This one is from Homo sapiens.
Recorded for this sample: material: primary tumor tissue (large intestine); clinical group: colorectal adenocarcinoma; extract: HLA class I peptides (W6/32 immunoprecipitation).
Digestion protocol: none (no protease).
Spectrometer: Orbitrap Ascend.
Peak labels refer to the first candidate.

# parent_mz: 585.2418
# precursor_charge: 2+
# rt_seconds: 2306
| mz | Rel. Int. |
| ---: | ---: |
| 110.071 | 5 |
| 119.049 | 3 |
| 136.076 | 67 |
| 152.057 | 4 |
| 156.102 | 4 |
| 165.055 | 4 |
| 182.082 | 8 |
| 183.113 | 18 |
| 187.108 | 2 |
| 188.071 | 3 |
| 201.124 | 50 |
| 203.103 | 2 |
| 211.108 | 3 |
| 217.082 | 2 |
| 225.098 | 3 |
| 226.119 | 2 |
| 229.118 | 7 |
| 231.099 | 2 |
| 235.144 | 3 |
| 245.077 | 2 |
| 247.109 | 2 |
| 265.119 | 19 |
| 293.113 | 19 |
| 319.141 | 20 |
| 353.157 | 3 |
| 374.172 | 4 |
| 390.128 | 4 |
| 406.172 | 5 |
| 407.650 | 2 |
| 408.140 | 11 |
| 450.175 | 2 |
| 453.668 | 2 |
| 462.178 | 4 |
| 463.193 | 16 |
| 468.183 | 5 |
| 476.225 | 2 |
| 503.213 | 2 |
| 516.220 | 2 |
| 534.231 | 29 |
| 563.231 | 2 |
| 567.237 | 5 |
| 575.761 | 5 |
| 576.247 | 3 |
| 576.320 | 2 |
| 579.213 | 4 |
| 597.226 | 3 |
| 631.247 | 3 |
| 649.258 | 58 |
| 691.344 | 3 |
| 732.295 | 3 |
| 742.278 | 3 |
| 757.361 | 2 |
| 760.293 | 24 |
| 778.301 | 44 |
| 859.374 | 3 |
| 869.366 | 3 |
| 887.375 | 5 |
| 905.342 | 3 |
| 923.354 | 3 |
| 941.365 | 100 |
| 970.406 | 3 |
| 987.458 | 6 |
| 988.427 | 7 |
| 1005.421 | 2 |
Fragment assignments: 182.082 y1 | 319.141 y2 | 406.172 y3 | 463.193 y4 | 534.231 y5 | 649.258 y6 | 778.301 y7 | 941.365 y8 | 229.118 b2 | 516.220 y5-H2O | 631.247 y6-H2O | 760.293 y7-H2O | 923.354 y8-H2O | 462.178 y8-H2O^2 | 211.108 b2-H2O | 374.172 b3-H2O | 503.213 b4-H2O | 201.124 a2 | 217.082 int. ED-CO | 225.098 int. SH | 245.077 int. ED | 265.119 int. YE-CO | 293.113 int. YE | 353.157 int. AGSH | 390.128 int. YED-H2O | 408.140 int. YED | 110.071 Imm-H | 136.076 Imm-Y
What it could be: {"EVYEDAGSHY": "99%"}
Theoretical neutral mass: 1168.4673 Da; Precursor error: +1.5 ppm; Taxon: Homo sapiens; Residues the ladder does not order: E1-V2